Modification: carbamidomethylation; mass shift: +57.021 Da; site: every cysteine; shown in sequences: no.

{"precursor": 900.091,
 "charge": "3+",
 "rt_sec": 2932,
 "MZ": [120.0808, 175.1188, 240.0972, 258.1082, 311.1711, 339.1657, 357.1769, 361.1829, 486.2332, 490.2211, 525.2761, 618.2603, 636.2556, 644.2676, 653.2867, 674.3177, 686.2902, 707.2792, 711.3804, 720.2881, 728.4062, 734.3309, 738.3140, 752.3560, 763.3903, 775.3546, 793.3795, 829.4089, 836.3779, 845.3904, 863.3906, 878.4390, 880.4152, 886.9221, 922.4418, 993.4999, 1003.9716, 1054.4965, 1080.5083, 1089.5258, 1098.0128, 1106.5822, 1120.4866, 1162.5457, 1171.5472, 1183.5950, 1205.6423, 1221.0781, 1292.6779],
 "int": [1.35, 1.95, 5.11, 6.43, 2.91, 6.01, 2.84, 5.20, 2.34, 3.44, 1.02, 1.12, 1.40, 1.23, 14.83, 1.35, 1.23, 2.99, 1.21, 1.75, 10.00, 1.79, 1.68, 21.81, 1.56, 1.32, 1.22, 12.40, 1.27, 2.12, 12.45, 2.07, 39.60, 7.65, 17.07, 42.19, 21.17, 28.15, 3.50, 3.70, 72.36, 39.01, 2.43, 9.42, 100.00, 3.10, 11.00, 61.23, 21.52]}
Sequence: EQVFSTYADNQTSVLIQVYEGER + a sodium ion in place of a proton (+21.982 Da) (site open)
Certainty: 90%
Precursor neutral mass: 2697.251 Da
Fragment matches:
- 120.0808: immonium F
- 175.1188: y1
- 240.0972: b2-H2O
- 258.1082: b2
- 339.1657: b3-H2O
- 357.1769: b3
- 361.1829: y3
- 486.2332: b4-H2O
- 490.2211: y4
- 636.2556: y5-NH3
- 653.2867: y5
- 674.3177: b6-H2O
- 752.3560: y6
- 863.3906: y7-NH3
- 880.4152: y7
- 886.9221: y15 2+
- 922.4418: y16 2+
- 993.4999: y8
- 1003.9716: y17 2+
- 1054.4965: y18 2+
- 1098.0128: y19 2+
- 1106.5822: y9
- 1162.5457: y20-H2O 2+
- 1171.5472: y20 2+
- 1205.6423: y10
- 1221.0781: y21 2+
- 1292.6779: y11

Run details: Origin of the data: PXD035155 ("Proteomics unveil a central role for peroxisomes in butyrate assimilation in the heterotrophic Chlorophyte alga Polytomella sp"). The sample under study is from Polytomella sp. SAG 198.80. Conditions of this sample: strain: SAG 198.80; material: cells; medium: HAP medium with acetate (1 gC/L); time: exponential growth phase. Enzyme used for proteolysis: trypsin. Recorded on Q Exactive HF.